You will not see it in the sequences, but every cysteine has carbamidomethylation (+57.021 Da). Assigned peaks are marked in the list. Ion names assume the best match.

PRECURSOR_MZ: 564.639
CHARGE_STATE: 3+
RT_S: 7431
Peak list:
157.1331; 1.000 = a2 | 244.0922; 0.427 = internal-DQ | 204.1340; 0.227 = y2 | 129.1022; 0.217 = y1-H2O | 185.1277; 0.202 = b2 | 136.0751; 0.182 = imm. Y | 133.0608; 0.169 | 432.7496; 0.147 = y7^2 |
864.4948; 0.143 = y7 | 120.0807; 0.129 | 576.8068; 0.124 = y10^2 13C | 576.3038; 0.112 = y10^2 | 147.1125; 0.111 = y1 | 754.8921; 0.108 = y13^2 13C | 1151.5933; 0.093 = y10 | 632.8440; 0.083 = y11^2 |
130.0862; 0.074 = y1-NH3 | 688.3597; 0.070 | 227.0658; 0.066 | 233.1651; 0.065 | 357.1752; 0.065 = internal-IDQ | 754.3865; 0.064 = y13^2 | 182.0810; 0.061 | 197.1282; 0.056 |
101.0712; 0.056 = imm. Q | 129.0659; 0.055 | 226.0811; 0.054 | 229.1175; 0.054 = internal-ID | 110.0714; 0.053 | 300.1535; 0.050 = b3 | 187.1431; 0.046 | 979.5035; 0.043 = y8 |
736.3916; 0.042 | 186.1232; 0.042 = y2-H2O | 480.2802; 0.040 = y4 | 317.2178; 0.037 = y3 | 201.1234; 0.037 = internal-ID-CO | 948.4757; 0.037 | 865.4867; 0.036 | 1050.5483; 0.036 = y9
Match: AIDQITADIRDYIGK
Confidence: 0.99
Runners-up: none in contention
Elemental formula: C74H122N20O25; Backbone bonds with an ion: 11 of 14; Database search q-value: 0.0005; Precursor neutral mass: 1690.895 Da; Order not shown by the fragments: A1-I2, I9-D11

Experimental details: Protein digestion was performed with trypsin. Precursors were fragmented using HCD; instrument: Q Exactive.